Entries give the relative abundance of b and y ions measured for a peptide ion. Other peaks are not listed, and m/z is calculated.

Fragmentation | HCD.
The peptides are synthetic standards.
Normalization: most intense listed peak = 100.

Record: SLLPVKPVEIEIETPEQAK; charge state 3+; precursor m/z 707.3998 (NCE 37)
147.113 10 y1
201.123 100 b2
218.150 8 y2
286.656 7 y5++
314.207 14 b3
337.179 1 y6++
346.208 18 y3
368.242 4 b7++
411.260 7 b4
475.251 10 y4
510.329 2 b5
572.304 97 y5
638.424 1 b6
673.352 50 y6
735.476 5 b7
802.394 34 y7
805.935 7 y14++
903.996 2 y16++
915.478 25 y8
963.587 18 b9
1044.521 13 y9
1076.671 5 b10
1157.605 3 y10
1205.714 12 b11
1286.647 3 y11
1482.769 11 y13

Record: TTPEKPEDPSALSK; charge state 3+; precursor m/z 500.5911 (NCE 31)
147.113 15 y1
203.103 42 b2
234.145 12 y2
300.155 3 b3
301.679 5 y6++
347.229 4 y3
359.193 3 y7++
472.240 4 y9++
536.288 29 y10++
600.809 5 y11++
602.351 40 y6
649.335 100 y12++
717.378 5 y7
783.388 5 b7
846.420 4 y8
943.473 47 y9
1071.568 5 y10

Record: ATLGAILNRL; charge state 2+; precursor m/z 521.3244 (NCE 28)
132.102 1 y1
173.092 14 b2
286.176 1 b3
288.203 2 y2
314.711 1 y5++
343.198 8 b4
350.229 1 y6++
378.740 1 y7++
402.246 16 y3
414.235 10 b5
435.282 12 y8++
455.777 1 b9++
485.806 1 y9++
515.330 49 y4
527.319 3 b6
628.414 43 y5
640.403 1 b7
699.451 26 y6
756.473 100 y7
869.557 32 y8
910.547 1 b9
970.604 1 y9

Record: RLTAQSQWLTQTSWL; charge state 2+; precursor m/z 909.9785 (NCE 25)
270.192 5 b2
318.181 78 y2
371.240 7 b3
405.213 20 y3
442.277 8 b4
486.257 7 b8++
506.261 24 y4
542.799 14 b9++
570.336 21 b5
593.322 14 b10++
634.320 20 y5
657.352 29 b11++
657.368 29 b6
707.875 52 b12++
735.367 28 y6
751.392 11 b13++
785.426 45 b7
844.431 13 b14++
848.451 10 y7
971.506 46 b8
1034.531 14 y8
1084.590 100 b9
1185.637 48 b10
1313.696 45 b11
1414.744 34 b12
1501.776 48 b13

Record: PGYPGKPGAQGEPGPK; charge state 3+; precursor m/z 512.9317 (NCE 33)
147.113 3 y1
155.081 69 b2
244.166 8 y2
301.187 4 y3
318.145 25 b3
349.187 1 b7++
398.240 46 y4
413.216 1 b9++
415.198 2 b4
469.241 27 y10++
472.219 2 b5
477.246 1 b10++
527.282 1 y5
533.288 10 y11++
561.799 8 y12++
570.278 2 b12++
584.304 8 y6
600.314 3 b6
610.325 100 y13++
647.315 1 b14++
691.857 13 y14++
712.362 5 y7
720.367 17 y15++
783.400 4 y8
840.421 9 y9
937.474 67 y10
1122.590 3 y12
1219.643 1 y13

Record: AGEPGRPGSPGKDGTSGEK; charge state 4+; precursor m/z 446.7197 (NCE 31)
129.066 12 b2
147.113 6 y1
258.108 5 b3
325.830 1 y10+++
333.172 2 b7++
333.177 2 y3
411.204 3 y8++
420.209 2 y4
477.239 5 y15+++
488.241 12 y10++
509.590 100 y16+++
521.257 2 y5
531.757 1 y11++
552.604 1 y17+++
560.267 2 y12++
571.611 8 y18+++
578.278 6 y6
608.794 3 y13++
693.305 14 y7
715.355 3 y15++
763.882 17 y16++
821.400 2 y8
878.421 3 y9
975.474 1 y10

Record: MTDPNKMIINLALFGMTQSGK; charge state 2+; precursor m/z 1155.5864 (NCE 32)
291.166 64 y3
419.225 34 y4
520.266 69 y10++
520.273 69 y5
579.786 24 b10++
708.334 100 y7
818.354 39 b7
855.403 89 y8
931.438 28 b8
968.487 64 y9
982.029 34 y18++
1039.524 77 y10
1039.542 77 y19++
1158.565 22 b10
1266.651 63 y12
1342.686 34 b12
1379.735 65 y13
1492.819 36 y14

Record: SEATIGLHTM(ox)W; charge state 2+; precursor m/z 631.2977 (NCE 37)
205.097 7 y1
217.082 100 b2
288.119 19 b3
352.133 5 y2
389.167 8 b4
437.218 1 y7++
453.180 6 y3
590.239 20 y4
703.323 3 y5
760.345 22 y6
809.415 7 b8
873.429 9 y7
910.463 5 b9
974.476 6 y8
1045.514 5 y9

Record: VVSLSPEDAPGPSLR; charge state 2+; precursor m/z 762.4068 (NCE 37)
175.119 11 y1
199.144 38 b2
286.176 25 b3
288.203 3 y2
375.235 1 y3
399.260 1 b4
472.288 6 y4
486.292 1 b5
519.764 7 y10++
529.309 8 y5
563.280 1 y11++
626.362 59 y6
663.338 1 y13++
697.399 100 y7
812.426 20 y8
941.469 10 y9
1038.521 82 y10
1125.553 35 y11
1238.638 5 y12
1325.670 18 y13
1424.738 1 y14

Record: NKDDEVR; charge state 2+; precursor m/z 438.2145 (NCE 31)
175.119 29 y1
243.145 5 b2
274.187 33 y2
381.193 22 y6++
403.230 18 y3
518.257 30 y4
633.284 100 y5
761.379 7 y6

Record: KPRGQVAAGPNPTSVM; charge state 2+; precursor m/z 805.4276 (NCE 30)
150.058 6 y1
226.155 3 b2
249.127 4 y2
336.159 3 y3
382.256 4 b3
404.743 3 b8++
433.254 6 b9++
481.780 8 b10++
534.259 38 y5
538.802 45 b11++
587.328 17 b12++
637.852 34 b13++
666.405 15 b6
681.368 35 b14++
730.902 32 b15++
737.442 21 b7
741.380 11 y15++
802.376 9 y8
808.479 33 b8
865.500 23 b9
873.413 4 y9
1076.596 100 b11
1274.696 5 b13